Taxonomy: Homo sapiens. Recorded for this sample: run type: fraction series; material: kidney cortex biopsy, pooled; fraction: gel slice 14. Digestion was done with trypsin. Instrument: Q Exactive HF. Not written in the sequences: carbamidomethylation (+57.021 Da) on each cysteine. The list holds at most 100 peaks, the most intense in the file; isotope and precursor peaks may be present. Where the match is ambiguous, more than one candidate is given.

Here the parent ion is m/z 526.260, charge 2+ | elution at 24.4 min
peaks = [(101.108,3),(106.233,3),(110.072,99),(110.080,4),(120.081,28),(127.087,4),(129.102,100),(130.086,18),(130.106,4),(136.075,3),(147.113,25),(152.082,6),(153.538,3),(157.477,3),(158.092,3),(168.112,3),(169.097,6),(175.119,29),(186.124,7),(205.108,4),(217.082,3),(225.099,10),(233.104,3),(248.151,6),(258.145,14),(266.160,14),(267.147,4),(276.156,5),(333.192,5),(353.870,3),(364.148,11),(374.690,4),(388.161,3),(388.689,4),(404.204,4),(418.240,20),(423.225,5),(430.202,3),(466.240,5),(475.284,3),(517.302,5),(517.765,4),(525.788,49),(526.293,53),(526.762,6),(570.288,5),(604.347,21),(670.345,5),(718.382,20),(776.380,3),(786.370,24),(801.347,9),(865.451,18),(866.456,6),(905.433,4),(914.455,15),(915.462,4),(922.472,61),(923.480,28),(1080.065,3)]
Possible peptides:
* HKSEFFEK (confidence 90%)
Matched intensity: 48%
Protein: Damage-control phosphatase ARMT1 (ARMT1, Q9H993)
Precursor neutral mass: 1050.505 Da
Interpreted peaks:
imm(K)	101.108
imm(H)	110.072
imm(F)	120.081
y1-H2O	129.102
y1-NH3	130.086
y1-H2O iso1	130.106
y1	147.113
SE internal	217.082
b4-NH3^2	233.104
b2-H2O	248.151
y2-H2O	258.145
b2	266.160
y2	276.156
SEF internal	364.148
b6^2	388.689
y3	423.225
y4	570.288
b6	776.380
y6	786.370
b7	905.433
y7	914.455
y7 iso1	915.462
Probable second peptide in the scan: KGFNSVATAR, charge 2, m/z 525.79; its peaks: y1 175.119, b2 186.124, b3 333.192, y4 418.240, y7 718.382, y8 865.451, y9 922.472